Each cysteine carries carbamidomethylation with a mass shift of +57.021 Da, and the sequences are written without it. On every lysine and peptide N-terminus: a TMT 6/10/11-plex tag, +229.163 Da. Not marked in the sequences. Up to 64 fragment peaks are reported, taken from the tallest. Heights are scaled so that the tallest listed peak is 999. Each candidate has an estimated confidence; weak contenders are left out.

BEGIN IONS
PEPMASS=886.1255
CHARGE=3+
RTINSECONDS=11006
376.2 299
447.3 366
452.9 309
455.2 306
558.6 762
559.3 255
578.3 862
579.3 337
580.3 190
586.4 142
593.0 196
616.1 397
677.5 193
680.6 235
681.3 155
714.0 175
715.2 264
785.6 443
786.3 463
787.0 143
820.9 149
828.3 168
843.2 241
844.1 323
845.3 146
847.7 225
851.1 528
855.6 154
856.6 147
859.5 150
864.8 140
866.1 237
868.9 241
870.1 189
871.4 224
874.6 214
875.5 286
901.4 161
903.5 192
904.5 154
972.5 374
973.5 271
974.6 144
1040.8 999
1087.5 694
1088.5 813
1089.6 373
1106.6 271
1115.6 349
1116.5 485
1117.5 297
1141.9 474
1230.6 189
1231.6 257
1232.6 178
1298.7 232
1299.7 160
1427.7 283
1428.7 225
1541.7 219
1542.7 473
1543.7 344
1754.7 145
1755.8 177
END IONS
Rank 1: VGTVEWADPIEDPDPEVMAK, probability 99%
Modifications: only the fixed ones
Elemental formula: C113[13C]8H188N24[15N]2O38S
Precursor error: +1.5 ppm
Share of listed intensity explained: 34%
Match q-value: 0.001
Precursor neutral mass: 2655.355 Da
Order not fixed by the main ion series: V1-V4, E5-W6, P13-D14, P15-E16
Fragment matches: y1+ at 376.2, y2+ at 447.3, y3+ at 578.3, y3+ isotope at 579.3, b4+ at 586.4, b9++ at 593.0, y9++ at 616.1, y4+ at 677.5, y10++ at 680.6, b11++ at 714.0, y12++ at 785.6, y13++ at 843.2, b6+ at 901.4, y6+ at 903.5, b7+ at 972.5, b7+ isotope at 973.5, b8+ at 1087.5, y8+ at 1115.6, y9+ at 1230.6, b12+ at 1541.7, y14+ at 1755.8

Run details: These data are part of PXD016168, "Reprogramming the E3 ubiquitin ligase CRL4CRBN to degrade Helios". Organism of origin: Homo sapiens. Sample details: run type: fraction series; strain: Jurkat; material: cells; health: T-cell acute lymphoblastic leukemia cell line; time: 4 hours; tmt channels: vehicle (DMSO) x3, ALV1 1 µM, ALV2 1 µM; fraction: 1. The proteins were cleaved with trypsin. MS2 spectra: CID, acquired on Orbitrap Fusion Lumos. Fragments were measured at unit resolution, so match them within 0.5 m/z.